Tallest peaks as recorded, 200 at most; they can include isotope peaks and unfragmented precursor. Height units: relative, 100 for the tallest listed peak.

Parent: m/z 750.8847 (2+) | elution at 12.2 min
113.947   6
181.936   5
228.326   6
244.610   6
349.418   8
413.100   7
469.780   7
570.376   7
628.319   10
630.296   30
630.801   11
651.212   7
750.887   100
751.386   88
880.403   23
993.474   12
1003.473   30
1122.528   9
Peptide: KLHELHDNPGANR
How sure: 90%
Mods: none
Chemical formula: C63H101N23O20
Calculated mass: 1499.7593 Da
Precursor mass error: -3.0 ppm
Intensity explained: 76%
Backbone bonds with an ion: 5 of 12
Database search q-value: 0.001
Source protein: Large ribosomal subunit protein uL15 (rplO, A1B047)
Protein's organism: Paracoccus denitrificans
Measured neutral mass: 1499.755 Da
Marked peaks:
* 628.32 = y6
* 630.30 = y11^2
* 630.80 = y11^2 M+1
* 750.89 = prec^2
* 751.39 = prec^2 M+1
* 880.40 = y8
* 993.47 = y9
* 1122.53 = y10

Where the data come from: The sample under study is from Paracoccus denitrificans SD1. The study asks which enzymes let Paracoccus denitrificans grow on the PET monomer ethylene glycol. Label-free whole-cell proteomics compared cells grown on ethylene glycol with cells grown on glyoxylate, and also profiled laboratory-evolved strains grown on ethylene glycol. Experimental condition: material: cells. Protein cleavage by trypsin. The mass spectrometer used was Orbitrap Exploris 480, with HCD as the fragmentation method.